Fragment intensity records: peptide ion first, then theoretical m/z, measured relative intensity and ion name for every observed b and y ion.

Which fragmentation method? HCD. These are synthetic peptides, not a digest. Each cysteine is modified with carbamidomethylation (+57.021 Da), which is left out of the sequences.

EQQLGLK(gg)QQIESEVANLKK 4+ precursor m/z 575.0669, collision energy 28
147.11 15 y1
258.11 14 b2
275.21 6 y2
287.19 5 y5(2+)
336.72 9 y6(2+)
386.17 8 b3
388.29 3 y3
444.76 24 y8(2+)
456.25 5 b7(2+)
462.92 4 y12(3+)
499.25 16 b4
502.33 18 y4
509.28 42 y9(2+)
520.28 5 b8(2+)
543.64 36 y13(3+)
556.27 3 b5
565.82 48 y10(2+)
573.37 51 y5
581.33 25 y14(3+)
584.31 3 b9(2+)
600.34 100 y15(3+)
629.85 30 y11(2+)
638.03 49 y16(3+)
640.85 4 b10(2+)
669.36 38 b6
672.44 27 y6
680.72 14 y17(3+)
693.88 44 y12(2+)
705.37 5 b11(2+)
748.89 5 b12(2+)
801.48 15 y7
814.95 25 y13(2+)
871.49 8 y14(2+)
888.51 59 y8
900.00 17 y15(2+)
911.49 5 b7
1017.56 38 y9
1130.64 4 y10

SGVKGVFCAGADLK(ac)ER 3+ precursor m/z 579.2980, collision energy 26
175.12 7 y1
244.13 3 b3
294.18 7 y4(2+)
304.16 17 y2
338.19 6 b7(2+)
351.69 10 y5(2+)
372.22 1 b4
387.21 6 y6(2+)
415.72 7 y7(2+)
418.21 28 b8(2+)
451.24 8 y8(2+)
453.73 12 b9(2+)
474.27 42 y3
482.24 21 b10(2+)
517.76 2 b11(2+)
528.31 21 b6
531.26 8 y9(2+)
575.27 7 b12(2+)
587.35 39 y4
604.79 2 y10(2+)
675.38 47 b7
702.38 87 y5
746.88 3 y13(2+)
773.42 35 y6
830.44 100 y7
835.41 24 b8
901.47 43 y8
906.45 15 b9
963.47 15 b10
1034.51 3 b11
1061.50 3 y9
1149.54 7 b12
1262.62 1 b13

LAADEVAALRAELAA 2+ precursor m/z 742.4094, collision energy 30
161.09 13 y2
185.13 76 b2
256.17 14 b3
274.18 5 y3
371.19 16 b4
443.26 5 y9(2+)
500.24 12 b5
505.79 3 b10(2+)
541.30 12 b11(2+)
599.30 8 b6
605.82 10 b12(2+)
630.36 16 y6
662.37 3 b13(2+)
670.34 6 b7
741.38 4 b8
743.44 22 y7
814.48 40 y8
885.52 100 y9
984.58 37 y10
1010.56 8 b10
1081.60 3 b11
1113.63 19 y11
1210.64 24 b12
1228.65 19 y12
1299.69 25 y13
1370.73 5 y14

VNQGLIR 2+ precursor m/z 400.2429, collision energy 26
175.12 23 y1
214.12 31 b2
288.20 21 y2
293.69 3 y5(2+)
342.18 5 b3
350.71 10 y6(2+)
401.29 10 y3
458.31 75 y4
586.37 100 y5
700.41 67 y6

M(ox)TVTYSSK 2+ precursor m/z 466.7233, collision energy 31
147.11 21 y1
234.14 17 y2
249.09 25 b2
321.18 42 y3
348.16 8 b3
449.21 9 b4
484.24 36 y4
585.29 100 y5
684.36 63 y6
785.40 20 y7

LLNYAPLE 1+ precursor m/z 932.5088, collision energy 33
148.06 1 y1
227.18 18 b2
261.14 19 y2
341.22 57 b3
358.20 100 y3
429.23 24 y4
504.28 13 b4
575.32 12 b5
592.30 1 y5
672.37 4 b6

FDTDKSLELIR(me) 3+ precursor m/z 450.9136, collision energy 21
189.13 3 y1
208.15 2 y3(2+)
263.10 22 b2
302.22 6 y2
329.22 1 y5(2+)
404.20 1 b7(2+)
415.30 14 y3
436.78 6 y7(2+)
468.72 3 b8(2+)
494.30 7 y8(2+)
544.35 14 y4
544.82 100 y9(2+)
602.33 77 y10(2+)
607.27 1 b5
657.43 2 y5
694.30 3 b6
744.46 5 y6
807.39 2 b7
936.43 2 b8

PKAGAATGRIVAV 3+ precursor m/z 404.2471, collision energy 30
118.09 100 y1
189.12 53 y2
213.13 3 b5(2+)
226.15 66 b2
248.65 5 b6(2+)
288.19 1 y3
297.19 25 b3
354.21 5 b4
405.73 59 b9(2+)
425.25 18 b5
462.27 72 b10(2+)
496.29 13 b6
511.81 91 b11(2+)
547.33 59 b12(2+)
557.38 11 y5
614.40 42 y6
715.45 27 y7
786.48 2 y8
810.46 2 b9
923.54 3 b10
1022.61 1 b11